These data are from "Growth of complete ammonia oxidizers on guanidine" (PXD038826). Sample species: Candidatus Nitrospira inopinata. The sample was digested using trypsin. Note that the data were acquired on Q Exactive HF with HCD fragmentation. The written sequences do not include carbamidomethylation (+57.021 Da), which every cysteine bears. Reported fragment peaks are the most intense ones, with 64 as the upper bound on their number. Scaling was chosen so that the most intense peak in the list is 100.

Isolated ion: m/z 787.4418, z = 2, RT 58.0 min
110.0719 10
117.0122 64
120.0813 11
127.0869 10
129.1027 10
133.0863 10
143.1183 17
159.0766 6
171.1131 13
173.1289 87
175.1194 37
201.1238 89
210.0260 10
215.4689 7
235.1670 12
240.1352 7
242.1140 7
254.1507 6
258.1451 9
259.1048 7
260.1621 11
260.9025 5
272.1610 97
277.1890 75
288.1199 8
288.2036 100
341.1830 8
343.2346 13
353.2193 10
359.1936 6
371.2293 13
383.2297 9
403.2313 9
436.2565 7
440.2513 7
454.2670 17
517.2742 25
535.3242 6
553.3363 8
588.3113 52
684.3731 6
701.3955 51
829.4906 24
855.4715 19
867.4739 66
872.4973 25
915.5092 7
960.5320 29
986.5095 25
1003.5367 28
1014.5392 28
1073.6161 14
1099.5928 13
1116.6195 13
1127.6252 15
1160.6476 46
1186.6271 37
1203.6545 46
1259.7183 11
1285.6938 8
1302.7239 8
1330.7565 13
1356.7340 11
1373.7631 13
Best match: TVAVSLMK(carb)IANDIR
Certainty: 0.90
Modifications: carbamylation on K8 | Monoisotopic mass: 1572.8658 Da | Bonds covered: 12 of 13 | From protein: Fumarate hydratase class II (fumC, A0A0S4KRS4) | Protein positions: 291-304
Annotated peaks:
m/z 288.2036: y2+
m/z 272.1610: b3+
m/z 201.1238: b2+
m/z 173.1289: a2+
m/z 588.3113: y5+
m/z 701.3955: y6+
m/z 1203.6545: y10+
m/z 1186.6271: y10-NH3+
m/z 175.1194: y1+
m/z 1003.5367: y8+
m/z 986.5095: y8-NH3+
m/z 872.4973: y7+
m/z 517.2742: y4+
m/z 855.4715: b8-H2O+
m/z 143.1183: internal-VA-CO
m/z 171.1131: internal-VA
m/z 371.2293: b4+
m/z 343.2346: a4+
m/z 1116.6195: y9+
m/z 1373.7631: y12+
m/z 1099.5928: y9-NH3+
m/z 1356.7340: y12-NH3+
m/z 353.2193: b4-H2O+
m/z 403.2313: y3+
m/z 258.1451: internal-AVS
m/z 553.3363: b6-H2O+
m/z 1285.6938: y11-NH3+
m/z 1302.7239: y11+
m/z 240.1352: internal-AVS-H2O
m/z 440.2513: b5-H2O+
m/z 254.1507: b3-H2O+
m/z 684.3731: b7-H2O+